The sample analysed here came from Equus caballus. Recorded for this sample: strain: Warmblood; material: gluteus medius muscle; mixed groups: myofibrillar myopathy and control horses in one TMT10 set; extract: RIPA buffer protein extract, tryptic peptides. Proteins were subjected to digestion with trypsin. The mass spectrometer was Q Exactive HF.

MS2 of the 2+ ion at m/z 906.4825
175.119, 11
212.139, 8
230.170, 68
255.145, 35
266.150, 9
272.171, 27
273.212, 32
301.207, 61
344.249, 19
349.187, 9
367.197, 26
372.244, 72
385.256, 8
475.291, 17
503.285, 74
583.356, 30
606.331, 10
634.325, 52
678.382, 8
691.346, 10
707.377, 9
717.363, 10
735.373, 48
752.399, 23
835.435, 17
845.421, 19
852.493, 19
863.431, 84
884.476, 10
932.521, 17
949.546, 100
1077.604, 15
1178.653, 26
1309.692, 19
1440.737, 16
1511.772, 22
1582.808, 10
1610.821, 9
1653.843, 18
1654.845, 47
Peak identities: 175.12 y1+, 230.17 whole tag, 255.15 y2-NH3+, 266.15 int PPA, 272.17 y2+, 273.21 a1+, 301.21 b1+, 344.25 a2+, 367.20 int PPAT, 372.24 b2+, 385.26 y3+, 503.29 b3+, 583.36 y5+, 606.33 a4+, 634.33 b4+, 707.38 a5+, 717.36 b5-H2O+, 735.37 b5+, 835.44 a6+, 845.42 b6-H2O+, 852.49 y8+, 863.43 b6+, 932.52 y9-NH3+, 949.55 y9+, 1077.60 y10+, 1178.65 y11+, 1309.69 y12+, 1440.74 y13+, 1511.77 y14+
Peptide candidates: {"(tmt)-AAMMTQPPATPTLPR": "99%"}
PTMs: a TMT 6/10/11-plex tag on the N-terminus
Chemical formula: C76[13C]4H135N20[15N]O22S2
Share of listed intensity explained: 85%
Bonds covered: 11 of 14
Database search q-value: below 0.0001
Protein match: Ryanodine receptor 1 (RYR1, A0A3Q2ID92)
Location: 1396-1410
Taxon: Equus caballus